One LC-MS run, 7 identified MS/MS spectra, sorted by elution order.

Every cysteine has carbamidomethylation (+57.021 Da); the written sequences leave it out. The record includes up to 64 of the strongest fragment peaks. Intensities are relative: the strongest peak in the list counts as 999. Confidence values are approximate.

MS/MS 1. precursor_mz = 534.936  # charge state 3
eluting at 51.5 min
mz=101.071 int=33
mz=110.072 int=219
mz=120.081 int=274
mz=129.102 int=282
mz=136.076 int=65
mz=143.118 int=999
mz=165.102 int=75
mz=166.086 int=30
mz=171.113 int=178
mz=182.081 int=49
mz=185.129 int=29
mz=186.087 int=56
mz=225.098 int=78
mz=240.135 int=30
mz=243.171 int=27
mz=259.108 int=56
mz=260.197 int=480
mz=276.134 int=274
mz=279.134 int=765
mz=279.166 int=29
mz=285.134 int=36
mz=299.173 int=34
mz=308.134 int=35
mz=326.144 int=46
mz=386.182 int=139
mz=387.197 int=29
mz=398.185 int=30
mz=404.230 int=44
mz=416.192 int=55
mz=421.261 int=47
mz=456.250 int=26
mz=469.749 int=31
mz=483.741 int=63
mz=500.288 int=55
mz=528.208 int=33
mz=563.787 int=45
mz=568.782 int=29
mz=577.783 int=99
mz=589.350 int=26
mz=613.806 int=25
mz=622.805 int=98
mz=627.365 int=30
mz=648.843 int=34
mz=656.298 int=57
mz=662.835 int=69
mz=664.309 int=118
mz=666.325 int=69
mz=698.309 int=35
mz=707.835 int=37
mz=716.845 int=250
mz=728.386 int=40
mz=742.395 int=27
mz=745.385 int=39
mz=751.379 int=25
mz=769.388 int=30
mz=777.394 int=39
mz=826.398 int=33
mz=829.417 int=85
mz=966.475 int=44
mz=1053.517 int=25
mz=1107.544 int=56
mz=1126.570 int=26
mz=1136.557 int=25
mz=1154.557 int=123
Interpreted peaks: 182.081 y1 +Y, 279.134 y2 +P, 416.192 y3 +H, 664.309 y5 +TF, 777.394 y6 +I, 1107.544 y9 +SDK, 622.805 y10 2+ +H, 666.325 y11 2+ +S, 716.845 y12 2+ +T, 171.113 b2 +GI, 698.309 b7, 826.398 b8 +K, 662.835 b12 2+, 613.806 y10-H2O 2+, 707.835 y12-H2O 2+, 143.118 a2, 225.098 internal SH, 285.134 internal FH, 308.134 internal TSH-H2O, 326.144 internal TSH, 386.182 internal TFH, 110.072 immonium H, 120.081 immonium F, 136.076 immonium Y
Candidate: GITSHSDKITFHPY
Match probability: 0.99
Modifications: none
Formula: C73H107N19O22
Calculated monoisotopic mass: 1601.7838 Da
Backbone bonds with an ion: 10 of 13
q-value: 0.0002
Precursor neutral mass: 1601.786 Da
Order taken from the database: G1-I2, S6-D7, T10-F11

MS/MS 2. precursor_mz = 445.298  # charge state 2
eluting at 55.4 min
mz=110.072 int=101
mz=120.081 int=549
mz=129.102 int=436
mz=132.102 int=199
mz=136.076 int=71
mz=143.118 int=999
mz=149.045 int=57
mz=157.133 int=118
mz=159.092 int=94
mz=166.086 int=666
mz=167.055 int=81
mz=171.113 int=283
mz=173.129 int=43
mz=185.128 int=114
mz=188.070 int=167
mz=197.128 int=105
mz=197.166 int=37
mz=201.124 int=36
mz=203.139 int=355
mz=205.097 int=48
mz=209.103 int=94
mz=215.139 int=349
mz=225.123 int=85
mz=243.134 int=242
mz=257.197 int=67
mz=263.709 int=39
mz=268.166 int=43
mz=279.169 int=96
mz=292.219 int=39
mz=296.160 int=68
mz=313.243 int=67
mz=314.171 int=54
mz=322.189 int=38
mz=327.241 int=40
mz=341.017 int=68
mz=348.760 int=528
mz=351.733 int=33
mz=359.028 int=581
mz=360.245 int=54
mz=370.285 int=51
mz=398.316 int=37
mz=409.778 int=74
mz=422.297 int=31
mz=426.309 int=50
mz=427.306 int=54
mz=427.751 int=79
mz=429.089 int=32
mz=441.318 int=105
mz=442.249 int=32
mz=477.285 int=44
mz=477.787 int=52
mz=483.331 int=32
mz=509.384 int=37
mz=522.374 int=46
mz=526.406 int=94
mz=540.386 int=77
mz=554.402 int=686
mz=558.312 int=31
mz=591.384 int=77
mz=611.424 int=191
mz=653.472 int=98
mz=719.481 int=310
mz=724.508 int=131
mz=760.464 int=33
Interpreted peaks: 166.086 y1 +F, 279.169 y2 +I, 591.384 y5 +KIA, 719.481 y6 +K, 360.245 y6 2+, 409.778 y7 2+ +V, 171.113 b2 +AV, 427.306 b4 +KK, 540.386 b5 +I, 611.424 b6 +A, 724.508 b7 +I, 351.733 y6-NH3 2+, 522.374 b5-H2O, 143.118 a2, 426.309 internal KIAI, 441.318 internal KKIA, 120.081 immonium F
Candidate: AVKKIAIF
Match probability: 0.99
Modifications: none
Formula: C44H76N10O9
Calculated monoisotopic mass: 888.5797 Da
Backbone bonds with an ion: 7 of 7
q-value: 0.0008
Precursor neutral mass: 888.581 Da
Order taken from the database: none

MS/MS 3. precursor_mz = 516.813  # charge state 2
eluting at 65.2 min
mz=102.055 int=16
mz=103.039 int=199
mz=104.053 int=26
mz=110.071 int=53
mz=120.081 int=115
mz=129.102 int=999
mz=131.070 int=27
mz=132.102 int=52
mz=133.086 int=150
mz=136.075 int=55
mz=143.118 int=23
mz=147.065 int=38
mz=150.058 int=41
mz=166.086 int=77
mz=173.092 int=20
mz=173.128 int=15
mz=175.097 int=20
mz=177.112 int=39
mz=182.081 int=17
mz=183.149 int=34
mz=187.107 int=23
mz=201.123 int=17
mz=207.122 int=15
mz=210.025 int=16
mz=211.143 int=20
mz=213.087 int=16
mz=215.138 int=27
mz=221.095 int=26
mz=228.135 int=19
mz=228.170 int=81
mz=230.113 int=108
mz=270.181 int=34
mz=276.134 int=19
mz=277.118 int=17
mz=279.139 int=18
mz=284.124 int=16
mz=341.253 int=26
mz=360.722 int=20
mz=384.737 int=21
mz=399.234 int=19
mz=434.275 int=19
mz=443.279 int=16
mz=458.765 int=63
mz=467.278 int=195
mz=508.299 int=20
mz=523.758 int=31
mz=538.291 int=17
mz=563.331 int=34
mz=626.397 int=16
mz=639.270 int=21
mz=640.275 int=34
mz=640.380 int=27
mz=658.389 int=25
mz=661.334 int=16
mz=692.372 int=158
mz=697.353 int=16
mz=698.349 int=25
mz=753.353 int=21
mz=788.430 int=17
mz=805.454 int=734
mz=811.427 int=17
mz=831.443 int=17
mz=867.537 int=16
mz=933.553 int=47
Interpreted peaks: 166.086 y1 +F, 563.331 y4 +RIQ, 692.372 y5 +E, 805.454 y6 +L, 933.553 y7 +K, 467.278 y7 2+, 228.170 b2 +VK, 341.253 b3 +L, 626.397 b5 +ER, 867.537 b7 +IQ, 434.275 b7 2+, 276.134 y2-H2O, 277.118 y2-NH3, 788.430 y6-NH3, 458.765 y7-NH3 2+, 211.143 b2-NH3, 508.299 precursor-NH3 2+, 399.234 internal LER, 102.055 immonium E, 120.081 immonium F
Candidate: VKLERIQF
Match probability: 0.99
Modifications: none
Formula: C48H81N13O12
Calculated monoisotopic mass: 1031.6128 Da
Backbone bonds with an ion: 6 of 7
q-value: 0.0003
Precursor neutral mass: 1031.611 Da
Order taken from the database: I6-Q7

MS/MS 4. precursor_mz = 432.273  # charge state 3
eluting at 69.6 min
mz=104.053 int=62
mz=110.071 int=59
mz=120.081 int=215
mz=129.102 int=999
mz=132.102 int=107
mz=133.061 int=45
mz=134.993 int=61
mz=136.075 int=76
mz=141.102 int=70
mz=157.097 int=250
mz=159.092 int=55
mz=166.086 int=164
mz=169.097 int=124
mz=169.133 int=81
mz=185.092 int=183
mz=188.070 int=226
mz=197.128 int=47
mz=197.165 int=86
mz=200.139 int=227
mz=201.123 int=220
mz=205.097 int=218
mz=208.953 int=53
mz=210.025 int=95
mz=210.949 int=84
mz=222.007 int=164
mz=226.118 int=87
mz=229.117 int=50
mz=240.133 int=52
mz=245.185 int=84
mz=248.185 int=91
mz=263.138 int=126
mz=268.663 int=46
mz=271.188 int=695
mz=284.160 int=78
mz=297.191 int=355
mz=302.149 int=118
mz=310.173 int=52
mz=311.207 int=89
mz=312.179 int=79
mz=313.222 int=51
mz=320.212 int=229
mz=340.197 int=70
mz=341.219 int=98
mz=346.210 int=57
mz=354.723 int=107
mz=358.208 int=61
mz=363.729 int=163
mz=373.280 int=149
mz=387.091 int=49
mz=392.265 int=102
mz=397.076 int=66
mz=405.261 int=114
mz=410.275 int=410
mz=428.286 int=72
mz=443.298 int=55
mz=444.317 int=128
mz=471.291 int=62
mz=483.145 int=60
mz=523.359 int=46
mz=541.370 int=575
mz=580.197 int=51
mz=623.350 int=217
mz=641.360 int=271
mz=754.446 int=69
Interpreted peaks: 132.102 y1 +L, 245.185 y2 +L, 373.280 y3 +K, 444.317 y4 +A, 541.370 y5 +P, 271.188 y5 2+, 185.092 b2 +SP, 284.160 b3 +V, 641.360 b7, 754.446 b8 +L, 623.350 b7-H2O, 312.179 b7-H2O 2+, 157.097 a2, 297.191 internal PAK, 313.222 internal AKL, 358.208 internal KAGT, 410.275 internal LPAK
Candidate: SPVKAGTLPAKLL
Match probability: 0.99
Modifications: none
Formula: C60H107N15O16
Calculated monoisotopic mass: 1293.8020 Da
Backbone bonds with an ion: 8 of 12
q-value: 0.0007
Precursor neutral mass: 1293.797 Da
Order taken from the database: S1-P2, K4-T7

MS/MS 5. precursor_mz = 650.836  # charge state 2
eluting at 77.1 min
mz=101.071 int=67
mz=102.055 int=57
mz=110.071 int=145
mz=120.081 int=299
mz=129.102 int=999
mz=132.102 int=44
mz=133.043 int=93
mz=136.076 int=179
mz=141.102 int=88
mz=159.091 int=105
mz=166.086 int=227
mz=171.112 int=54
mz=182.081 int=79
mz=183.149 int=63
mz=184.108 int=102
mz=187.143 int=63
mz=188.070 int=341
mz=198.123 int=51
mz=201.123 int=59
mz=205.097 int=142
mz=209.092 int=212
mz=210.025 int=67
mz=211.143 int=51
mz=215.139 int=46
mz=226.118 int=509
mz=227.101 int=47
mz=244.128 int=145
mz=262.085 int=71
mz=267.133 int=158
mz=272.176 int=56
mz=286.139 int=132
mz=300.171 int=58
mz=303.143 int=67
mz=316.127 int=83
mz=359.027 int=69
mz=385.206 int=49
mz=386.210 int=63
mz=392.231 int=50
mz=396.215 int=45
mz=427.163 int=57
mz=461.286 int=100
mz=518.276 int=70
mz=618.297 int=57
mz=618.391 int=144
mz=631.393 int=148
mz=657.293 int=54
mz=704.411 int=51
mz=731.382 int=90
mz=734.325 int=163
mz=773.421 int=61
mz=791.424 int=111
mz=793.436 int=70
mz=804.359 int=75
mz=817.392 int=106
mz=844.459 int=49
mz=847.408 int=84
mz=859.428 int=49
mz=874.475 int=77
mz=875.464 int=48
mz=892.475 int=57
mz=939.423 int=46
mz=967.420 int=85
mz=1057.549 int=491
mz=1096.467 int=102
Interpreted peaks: 166.086 y1 +F, 267.133 y2 +T, 427.163 y3 +C, 734.325 y6 +HGL, 847.408 y7 +L, 1057.549 y9 +PI, 244.128 b2 +DK, 704.411 b6, 226.118 b2-H2O, 227.101 b2-NH3, 461.286 internal PILH, 631.393 internal PILHGL, 110.071 immonium H, 120.081 immonium F, 133.043 immonium C(cam)
Candidate: DKPILHGLCTF
Match probability: 0.99
Modifications: only the fixed ones
Formula: C59H93N15O16S
Calculated monoisotopic mass: 1299.6645 Da
Backbone bonds with an ion: 7 of 10
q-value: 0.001
Precursor neutral mass: 1299.657 Da
Order taken from the database: D1-K2, P3-I4, G7-L8

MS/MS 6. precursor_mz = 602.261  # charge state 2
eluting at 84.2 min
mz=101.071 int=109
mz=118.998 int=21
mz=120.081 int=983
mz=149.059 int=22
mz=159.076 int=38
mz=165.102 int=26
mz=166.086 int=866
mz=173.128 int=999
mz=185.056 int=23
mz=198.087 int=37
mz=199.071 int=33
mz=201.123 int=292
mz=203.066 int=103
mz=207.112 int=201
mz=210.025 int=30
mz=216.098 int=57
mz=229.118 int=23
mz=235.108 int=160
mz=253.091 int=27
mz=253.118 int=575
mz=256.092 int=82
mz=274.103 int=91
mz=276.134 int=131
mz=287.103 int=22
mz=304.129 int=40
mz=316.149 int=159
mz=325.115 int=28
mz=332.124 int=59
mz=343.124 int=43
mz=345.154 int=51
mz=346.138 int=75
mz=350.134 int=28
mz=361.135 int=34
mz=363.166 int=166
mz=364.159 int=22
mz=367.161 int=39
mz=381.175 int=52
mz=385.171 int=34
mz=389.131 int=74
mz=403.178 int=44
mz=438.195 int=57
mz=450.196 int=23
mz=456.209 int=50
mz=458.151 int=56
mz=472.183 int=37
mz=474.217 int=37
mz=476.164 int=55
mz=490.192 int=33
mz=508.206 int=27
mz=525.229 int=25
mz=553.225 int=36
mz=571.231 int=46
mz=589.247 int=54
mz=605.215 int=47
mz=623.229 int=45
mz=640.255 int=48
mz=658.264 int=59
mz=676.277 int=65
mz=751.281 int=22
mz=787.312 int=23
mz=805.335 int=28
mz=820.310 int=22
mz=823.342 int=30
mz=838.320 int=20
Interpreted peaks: 166.086 y1 +F, 253.118 y2 +S, 381.175 y3 +Q, 201.123 b2 +SL, 316.149 b3 +D, 403.178 b4 +S, 474.217 b5 +A, 589.247 b6 +D, 676.277 b7 +S, 823.342 b8 +F, 235.108 y2-H2O, 363.166 y3-H2O, 385.171 b4-H2O, 456.209 b5-H2O, 571.231 b6-H2O, 658.264 b7-H2O, 805.335 b8-H2O, 173.128 a2, 159.076 internal SA, 185.056 internal DS-H2O, 198.087 internal QS-H2O, 203.066 internal DS, 216.098 internal QS, 229.118 internal LD, 256.092 internal DSA-H2O, 274.103 internal DSA, 276.134 internal FQ, 332.124 internal DSF-H2O, 350.134 internal DSF, 361.135 internal SADS, 389.131 internal DSAD, 450.196 internal SFQS, 101.071 immonium Q, 120.081 immonium F
Candidate: SLDSADSFQSF
Match probability: 0.99
Modifications: none
Formula: C52H74N12O21
Calculated monoisotopic mass: 1202.5091 Da
Backbone bonds with an ion: 9 of 10
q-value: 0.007
Precursor neutral mass: 1202.507 Da
Order taken from the database: S1-L2

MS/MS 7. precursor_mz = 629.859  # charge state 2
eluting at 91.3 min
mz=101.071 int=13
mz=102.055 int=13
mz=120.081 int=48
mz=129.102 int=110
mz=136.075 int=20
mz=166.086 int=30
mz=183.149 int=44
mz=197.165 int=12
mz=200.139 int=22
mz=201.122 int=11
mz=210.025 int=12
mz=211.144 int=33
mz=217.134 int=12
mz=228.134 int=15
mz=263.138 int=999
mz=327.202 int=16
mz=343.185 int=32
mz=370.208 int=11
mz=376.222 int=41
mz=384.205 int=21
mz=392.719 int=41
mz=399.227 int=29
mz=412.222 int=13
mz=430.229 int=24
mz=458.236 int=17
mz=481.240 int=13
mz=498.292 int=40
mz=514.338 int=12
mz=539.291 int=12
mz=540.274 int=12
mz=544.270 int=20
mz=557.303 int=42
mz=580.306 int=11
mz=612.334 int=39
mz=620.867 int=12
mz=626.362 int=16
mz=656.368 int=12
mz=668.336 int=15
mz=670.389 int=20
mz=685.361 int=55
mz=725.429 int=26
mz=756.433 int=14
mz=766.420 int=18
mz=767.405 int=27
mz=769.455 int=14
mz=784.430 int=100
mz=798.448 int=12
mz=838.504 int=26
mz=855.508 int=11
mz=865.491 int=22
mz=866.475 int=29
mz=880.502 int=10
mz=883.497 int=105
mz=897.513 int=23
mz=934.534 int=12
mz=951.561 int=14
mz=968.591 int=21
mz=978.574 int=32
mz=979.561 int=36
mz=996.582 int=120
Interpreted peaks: 166.086 y1 +F, 263.138 y2 +P, 376.222 y3 +I, 458.236 b5, 557.303 b6 +V, 685.361 b7 +Q, 343.185 b7 2+, 784.430 b8 +V, 392.719 b8 2+, 883.497 b9 +V, 996.582 b10 +I, 539.291 b6-H2O, 540.274 b6-NH3, 668.336 b7-NH3, 766.420 b8-H2O, 767.405 b8-NH3, 384.205 b8-NH3 2+, 865.491 b9-H2O, 866.475 b9-NH3, 978.574 b10-H2O, 979.561 b10-NH3, 756.433 a8, 855.508 a9, 968.591 a10, 183.149 internal IP-CO, 200.139 internal VQ-CO, 211.144 internal IP, 228.134 internal VQ, 327.202 internal VQV, 101.071 immonium Q, 120.081 immonium F
Candidate: GTKGNVQVVIPF
Match probability: 0.99
Modifications: none
Formula: C58H95N15O16
Calculated monoisotopic mass: 1257.7081 Da
Backbone bonds with an ion: 7 of 11
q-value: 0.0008
Precursor neutral mass: 1257.703 Da
Order taken from the database: G1-N5

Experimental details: Origin (species): Homo sapiens. Sample conditions: material: prefrontal cortex, sarkosyl-insoluble filament extract; clinical group: FTLD-TDP type C; extract: sarkosyl-insoluble, chymotrypsin digest; fraction: 1. The protease used was chymotrypsin. The mass spectrometer used was Q Exactive Plus, with HCD as the fragmentation method.